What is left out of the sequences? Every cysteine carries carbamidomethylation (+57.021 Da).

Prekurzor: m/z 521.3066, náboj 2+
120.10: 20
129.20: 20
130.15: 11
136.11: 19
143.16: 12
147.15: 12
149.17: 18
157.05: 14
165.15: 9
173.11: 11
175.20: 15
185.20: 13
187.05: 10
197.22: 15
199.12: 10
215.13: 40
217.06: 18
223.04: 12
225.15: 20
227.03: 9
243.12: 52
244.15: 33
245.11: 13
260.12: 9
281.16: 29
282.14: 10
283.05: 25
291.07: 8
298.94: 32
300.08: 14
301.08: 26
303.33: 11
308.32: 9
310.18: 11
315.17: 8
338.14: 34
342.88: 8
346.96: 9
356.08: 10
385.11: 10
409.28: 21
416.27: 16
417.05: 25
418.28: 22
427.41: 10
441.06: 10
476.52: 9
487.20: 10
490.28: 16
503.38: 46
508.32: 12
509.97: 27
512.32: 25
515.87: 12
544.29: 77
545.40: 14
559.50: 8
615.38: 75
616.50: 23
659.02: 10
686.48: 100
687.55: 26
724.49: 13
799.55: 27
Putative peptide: ELIAAGALQR
Conf.: confident
Other candidates: none
Chemical formula: C45H80N14O14
Calculated monoisotopic mass: 1040.5978 Da
Error: +0.8 ppm
Annotation:
175.20,y1
303.33,y2
416.27,y3
487.20,y4
544.29,y5
615.38,y6
308.32,y6(2+)
686.48,y7
799.55,y8
243.12,b2
427.41,b4
225.15,b2-18
338.14,b3-18
409.28,b4-18
215.13,a2
512.32,precursor-18(2+)
545.40,y5 M+1
616.50,y6 M+1
687.55,y7 M+1

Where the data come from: Derived from Methylorubrum extorquens PA1. The proteins were cleaved with trypsin. Spectra from Orbitrap Fusion, fragmentation method HCD. Fragment masses are of low resolution, good to about 0.5 m/z.